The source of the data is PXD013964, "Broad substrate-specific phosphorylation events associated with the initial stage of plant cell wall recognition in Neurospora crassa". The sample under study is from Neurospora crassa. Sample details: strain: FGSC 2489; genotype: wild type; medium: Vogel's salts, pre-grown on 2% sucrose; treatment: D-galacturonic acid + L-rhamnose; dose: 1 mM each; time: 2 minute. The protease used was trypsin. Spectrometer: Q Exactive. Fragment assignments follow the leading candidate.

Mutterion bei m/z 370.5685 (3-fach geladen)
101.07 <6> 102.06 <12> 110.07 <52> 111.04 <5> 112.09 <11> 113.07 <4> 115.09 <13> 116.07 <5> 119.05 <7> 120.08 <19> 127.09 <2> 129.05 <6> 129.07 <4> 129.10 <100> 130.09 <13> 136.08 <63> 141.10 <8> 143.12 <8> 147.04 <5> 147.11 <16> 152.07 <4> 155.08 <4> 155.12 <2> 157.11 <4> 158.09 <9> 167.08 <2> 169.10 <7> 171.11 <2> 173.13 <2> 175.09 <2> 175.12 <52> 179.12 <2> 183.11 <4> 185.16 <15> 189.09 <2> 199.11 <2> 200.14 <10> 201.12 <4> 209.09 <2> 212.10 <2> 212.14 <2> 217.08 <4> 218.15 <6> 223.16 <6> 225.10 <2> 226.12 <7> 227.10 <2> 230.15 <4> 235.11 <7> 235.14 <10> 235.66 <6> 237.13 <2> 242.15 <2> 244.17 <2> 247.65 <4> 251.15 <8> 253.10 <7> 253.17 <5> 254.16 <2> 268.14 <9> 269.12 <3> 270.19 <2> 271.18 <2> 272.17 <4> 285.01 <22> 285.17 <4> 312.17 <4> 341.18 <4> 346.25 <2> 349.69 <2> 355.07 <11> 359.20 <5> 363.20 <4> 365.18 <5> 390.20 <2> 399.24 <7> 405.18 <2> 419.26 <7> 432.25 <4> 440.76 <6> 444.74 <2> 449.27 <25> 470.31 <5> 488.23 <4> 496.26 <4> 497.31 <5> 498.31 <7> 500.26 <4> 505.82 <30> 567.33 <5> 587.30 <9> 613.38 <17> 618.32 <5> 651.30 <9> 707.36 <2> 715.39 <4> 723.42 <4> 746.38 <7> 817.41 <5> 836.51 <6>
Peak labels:
| m/z | ion |
|---|---|
| 175.12 | y1 +R |
| 270.19 | b2 +RL |
| 179.12 | b3^2 +S |
| 470.31 | b4 +L |
| 235.66 | b4^2 |
| 157.11 | y1-H2O |
| 158.09 | y1-NH3 |
| 200.14 | y3-NH3^2 |
| 253.17 | b2-NH3 |
| 127.09 | b2-NH3^2 |
| 110.07 | Imm-H |
| 112.09 | Imm-R-NH3 |
Sequence: RLSLHSIKR (80%); or anything else (20%)
Neutral mass: 1108.684 Da